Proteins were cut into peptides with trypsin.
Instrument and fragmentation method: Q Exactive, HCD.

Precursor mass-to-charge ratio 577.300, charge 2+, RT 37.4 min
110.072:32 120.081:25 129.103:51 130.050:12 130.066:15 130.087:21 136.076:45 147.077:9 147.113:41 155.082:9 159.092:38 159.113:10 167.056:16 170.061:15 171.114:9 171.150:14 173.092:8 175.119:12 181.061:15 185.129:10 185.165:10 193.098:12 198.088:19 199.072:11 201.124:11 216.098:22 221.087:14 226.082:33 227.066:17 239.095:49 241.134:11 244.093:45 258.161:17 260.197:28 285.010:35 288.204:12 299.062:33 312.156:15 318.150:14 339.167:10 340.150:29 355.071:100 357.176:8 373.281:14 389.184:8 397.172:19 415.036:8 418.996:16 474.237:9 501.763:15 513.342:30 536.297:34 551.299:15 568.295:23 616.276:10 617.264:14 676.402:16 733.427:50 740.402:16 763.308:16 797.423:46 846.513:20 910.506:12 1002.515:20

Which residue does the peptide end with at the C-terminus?
That is lysine (K).

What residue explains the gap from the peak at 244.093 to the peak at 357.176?
The match is leucine or isoleucine (L/I): gap 113.083, residue mass 113.084.

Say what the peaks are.
ion	m/z
y1-H2O	129.103
y1-NH3	130.087
imm Y	136.076
y1	147.113
a2	216.098
b2-H2O	226.082
b2-NH3	227.066
b2	244.093
y2	260.197
int. GM[Oxidation]L	318.150
b3-H2O	339.167
b3-NH3	340.150
b3	357.176
y3	373.281
b4-NH3	397.172
y5-CH4SO	513.342
precursor-H2O++	568.295
b6-H2O	616.276
b6-NH3	617.264
y6-CH4SO	676.402
y7-CH4SO	733.427
y6	740.402
b7-H2O	763.308
y7	797.423
y8-CH4SO	846.513
y8	910.506

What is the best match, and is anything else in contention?
- QDLGYGM[Oxidation]LLK [99%]

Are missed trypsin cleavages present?
Zero.

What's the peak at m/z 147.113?
The ion at m/z 147.113 is y1, corresponding to the last residue (K), charge 1+.

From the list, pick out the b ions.
b2 and b3.